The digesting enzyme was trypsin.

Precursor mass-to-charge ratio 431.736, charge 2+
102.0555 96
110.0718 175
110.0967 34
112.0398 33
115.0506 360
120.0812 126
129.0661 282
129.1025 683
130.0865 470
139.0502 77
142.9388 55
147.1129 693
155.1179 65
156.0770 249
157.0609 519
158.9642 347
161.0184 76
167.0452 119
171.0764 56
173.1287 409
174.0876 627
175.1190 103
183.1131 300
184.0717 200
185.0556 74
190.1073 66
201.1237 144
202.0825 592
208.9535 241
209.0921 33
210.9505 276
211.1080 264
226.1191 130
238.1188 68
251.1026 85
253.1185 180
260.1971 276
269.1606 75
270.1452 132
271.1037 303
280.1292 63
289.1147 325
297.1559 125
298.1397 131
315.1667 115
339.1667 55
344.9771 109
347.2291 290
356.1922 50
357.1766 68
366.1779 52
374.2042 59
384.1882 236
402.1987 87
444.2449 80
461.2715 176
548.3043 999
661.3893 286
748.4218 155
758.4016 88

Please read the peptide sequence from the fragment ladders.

With a charge of 2+, the precursor at m/z 431.736 amounts to 861.457 Da as a neutral molecule.

y series, reading in from the C-terminus, initial value water plus a proton (19.018):
y1 147.1129: +128.0951 = K
y2 260.1971: +113.0842 = L/I
y3 347.2291: +87.0320 = S
y4 461.2715: +114.0424 = N
y5 548.3043: +87.0328 = S
y6 661.3893: +113.0850 = L/I
y7 748.4218: +87.0325 = S
How far from the last y ion to MH+? 114.04 = N

b series, read from the N-terminus, beginning at a proton (1.007):
b2 202.0825: +201.0752 = a gap that fits N + S (order open)
b3 315.1667: +113.0842 = L/I
b4 402.1987: +87.0320 = S

The matched sequence, NSLSNSLK, has a theoretical mass of 861.456 Da. The mass differences alone cannot distinguish L from I.

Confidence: 99%
Annotation: 147.1129 [y1], 260.1971 [y2], 347.2291 [y3], 461.2715 [y4], 548.3043 [y5], 661.3893 [y6], 748.4218 [y7], 202.0825 [b2], 315.1667 [b3], 402.1987 [b4], 129.1025 [y1-H2O], 130.0865 [y1-NH3], 444.2449 [y4-NH3], 184.0717 [b2-H2O], 185.0556 [b2-NH3], 297.1559 [b3-H2O], 298.1397 [b3-NH3], 384.1882 [b4-H2O], 174.0876 [a2], 374.2042 [a4], 173.1287 [int. SL-CO], 183.1131 [int. SL-H2O], 201.1237 [int. SL], 271.1037 [int. SNS-H2O], 289.1147 [int. SNS]